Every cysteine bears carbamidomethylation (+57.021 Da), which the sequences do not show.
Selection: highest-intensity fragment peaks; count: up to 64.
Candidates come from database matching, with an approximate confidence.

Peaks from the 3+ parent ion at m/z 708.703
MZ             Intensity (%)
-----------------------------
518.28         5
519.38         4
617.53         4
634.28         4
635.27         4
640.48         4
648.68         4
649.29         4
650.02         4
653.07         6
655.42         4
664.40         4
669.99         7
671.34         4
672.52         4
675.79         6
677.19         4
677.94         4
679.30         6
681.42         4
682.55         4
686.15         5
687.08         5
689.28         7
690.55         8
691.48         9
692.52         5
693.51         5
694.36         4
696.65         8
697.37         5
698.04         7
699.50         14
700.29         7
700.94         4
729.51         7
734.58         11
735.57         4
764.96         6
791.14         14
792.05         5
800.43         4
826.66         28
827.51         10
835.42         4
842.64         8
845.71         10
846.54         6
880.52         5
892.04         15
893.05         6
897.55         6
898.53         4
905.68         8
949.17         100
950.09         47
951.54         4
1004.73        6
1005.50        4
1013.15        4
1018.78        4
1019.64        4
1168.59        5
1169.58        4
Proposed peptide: VQNMALYADVSGKQFPVTR [high]
Elemental formula: C94H150N26O28S
Calculated monoisotopic mass: 2123.0834 Da
Intensity explained: 32%
Backbone bonds with an ion: 5 of 18
Source protein: Translocon-associated protein subunit delta (Ssr4, Q62186)
Neutral mass: 2123.087 Da
Peak labels: 949.17 -> y17++ | 826.66 -> y15++ | 892.04 -> y16++ | 791.14 -> y14++ | 734.58 -> y13++

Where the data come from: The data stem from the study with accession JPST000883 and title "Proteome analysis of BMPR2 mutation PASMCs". Sample origin: Mus musculus. Conditions of this sample: material: pulmonary artery smooth muscle cells; genotype: BMPR2 mutant, PERK conditional knockout; treatment: hypoxia. Protease for the digest: trypsin. Measured on Orbitrap Fusion ETD. Low-resolution MS/MS; allow 0.5 m/z on fragment masses.